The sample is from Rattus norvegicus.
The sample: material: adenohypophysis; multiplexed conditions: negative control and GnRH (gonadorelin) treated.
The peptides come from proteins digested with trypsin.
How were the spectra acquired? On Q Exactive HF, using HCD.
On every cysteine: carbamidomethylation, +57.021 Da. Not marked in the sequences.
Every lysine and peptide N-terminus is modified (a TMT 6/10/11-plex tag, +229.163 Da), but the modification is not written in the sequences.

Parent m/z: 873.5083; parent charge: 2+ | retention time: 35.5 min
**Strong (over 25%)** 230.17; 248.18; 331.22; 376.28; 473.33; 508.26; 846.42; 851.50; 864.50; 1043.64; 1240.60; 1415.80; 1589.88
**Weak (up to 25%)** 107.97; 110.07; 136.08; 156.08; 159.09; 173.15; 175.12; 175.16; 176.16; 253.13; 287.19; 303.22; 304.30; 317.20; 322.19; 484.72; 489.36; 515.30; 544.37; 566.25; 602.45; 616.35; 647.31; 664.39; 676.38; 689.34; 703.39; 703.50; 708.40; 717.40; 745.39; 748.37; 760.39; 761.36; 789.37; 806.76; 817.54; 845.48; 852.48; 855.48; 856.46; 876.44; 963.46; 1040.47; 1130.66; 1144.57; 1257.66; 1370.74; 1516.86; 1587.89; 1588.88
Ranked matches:
  TPSTSPENTLLK, 0.99
Modified residues: only the fixed ones | Molecular formula: C71[13C]8H134N16[15N]2O25 | Share of listed intensity explained: 45% | Cleavages seen: 9 of 11 | Neutral mass: 1745.002 Da
Ions assigned: 376.28 y1; 489.36 y2; 602.45 y3; 703.50 y4; 817.54 y5; 1043.64 y7; 1130.66 y8; 1415.80 y11; 708.40 y11^2; 331.22 b1; 515.30 b3; 616.35 b4; 703.39 b5; 1144.57 b9; 1257.66 b10; 1370.74 b11; 303.22 a1; 864.50 precursor-H2O^2; 230.17 tag ion